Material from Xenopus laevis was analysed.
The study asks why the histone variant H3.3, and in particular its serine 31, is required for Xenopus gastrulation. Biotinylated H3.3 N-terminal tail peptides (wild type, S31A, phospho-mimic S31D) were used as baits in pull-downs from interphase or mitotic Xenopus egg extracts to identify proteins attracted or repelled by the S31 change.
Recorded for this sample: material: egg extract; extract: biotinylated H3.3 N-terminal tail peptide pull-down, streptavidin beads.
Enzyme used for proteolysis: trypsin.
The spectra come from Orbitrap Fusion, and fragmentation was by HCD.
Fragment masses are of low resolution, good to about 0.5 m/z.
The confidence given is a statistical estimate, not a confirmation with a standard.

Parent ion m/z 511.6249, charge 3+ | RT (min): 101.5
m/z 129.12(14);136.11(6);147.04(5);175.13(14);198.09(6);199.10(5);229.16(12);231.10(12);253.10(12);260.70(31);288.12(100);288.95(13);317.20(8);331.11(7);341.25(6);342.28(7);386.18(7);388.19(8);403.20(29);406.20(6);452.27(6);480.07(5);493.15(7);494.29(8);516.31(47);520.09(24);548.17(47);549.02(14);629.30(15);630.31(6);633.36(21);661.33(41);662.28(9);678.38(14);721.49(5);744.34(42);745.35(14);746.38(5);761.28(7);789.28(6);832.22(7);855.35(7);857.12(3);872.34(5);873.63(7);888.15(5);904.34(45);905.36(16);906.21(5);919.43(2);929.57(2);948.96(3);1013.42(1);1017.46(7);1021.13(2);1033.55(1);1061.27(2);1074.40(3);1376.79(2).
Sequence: IRFMLQDLIDLR - moderate; or IRFMLQDIIDLR - very low
I/L variants: identical fragment masses.
Precursor neutral mass: 1531.853 Da
Peaks accounted for, taking the likeliest candidate: y1 = 175.13, y2 = 288.12, y3 = 403.20, y4 = 516.31, y5 = 629.30, y6 = 744.34, y7 = 872.34, y8^2 = 493.15, b4 = 548.17, b5 = 661.33, b5^2 = 331.11, b6 = 789.28, b7 = 904.34, b8 = 1017.46, y7-NH3 = 855.35, b2-NH3 = 253.10, a5 = 633.36, b4 iso1 = 549.02, y5 iso1 = 630.31, b5 iso1 = 662.28, y6 iso1 = 745.35, b7 iso1 = 905.36